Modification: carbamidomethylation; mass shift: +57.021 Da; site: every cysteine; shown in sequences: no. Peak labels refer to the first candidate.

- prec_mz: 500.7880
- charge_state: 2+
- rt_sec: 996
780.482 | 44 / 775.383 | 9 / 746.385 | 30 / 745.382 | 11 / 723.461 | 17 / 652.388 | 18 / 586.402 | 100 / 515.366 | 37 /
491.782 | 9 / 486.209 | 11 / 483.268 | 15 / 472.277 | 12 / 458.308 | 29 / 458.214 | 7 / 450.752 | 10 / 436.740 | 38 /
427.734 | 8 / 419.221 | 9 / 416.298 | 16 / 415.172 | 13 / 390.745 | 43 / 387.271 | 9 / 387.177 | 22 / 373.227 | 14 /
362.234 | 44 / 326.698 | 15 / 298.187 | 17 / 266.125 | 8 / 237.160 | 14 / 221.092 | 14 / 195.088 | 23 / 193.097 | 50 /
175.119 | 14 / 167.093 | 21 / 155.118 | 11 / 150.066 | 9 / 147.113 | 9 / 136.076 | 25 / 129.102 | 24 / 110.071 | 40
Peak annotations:
147.11	y1 +K
416.30	y3 +LR
515.37	y4 +V
586.40	y5 +A
723.46	y6 +H
362.23	y6²⁺
780.48	y7 +G
390.75	y7²⁺
472.28	y8²⁺ +Y
221.09	b2 +GY
415.17	b4 +GH
486.21	b5 +A
427.73	b8²⁺ +VLR
129.10	y1-H2O
419.22	b8-NH3²⁺
193.10	a2
387.18	a4
458.21	a5
491.78	parent-H2O²⁺
167.09	internal GH-CO
195.09	internal GH
266.13	internal GHA
110.07	immonium H
136.08	immonium Y
Top hit: GYGHAVLRK 0.99
Modifications: none
Chemical formula: C45H73N15O11
Share of listed intensity explained: 70%
Bonds covered: 7 of 8
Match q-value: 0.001
Taxon: Homo sapiens
Termini: one end was not made by the enzyme

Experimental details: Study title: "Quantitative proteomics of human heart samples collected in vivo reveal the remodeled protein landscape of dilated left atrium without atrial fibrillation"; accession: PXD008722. Biological source: Homo sapiens. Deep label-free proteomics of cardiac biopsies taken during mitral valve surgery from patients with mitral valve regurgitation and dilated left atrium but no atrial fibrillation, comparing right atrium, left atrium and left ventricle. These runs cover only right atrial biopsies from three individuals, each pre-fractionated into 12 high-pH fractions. Recorded for this sample: material: right atrium biopsy; clinical group: mitral valve regurgitation; fraction: 5. Digestion: trypsin. Peptides were fragmented with HCD and the spectra were recorded on Q Exactive.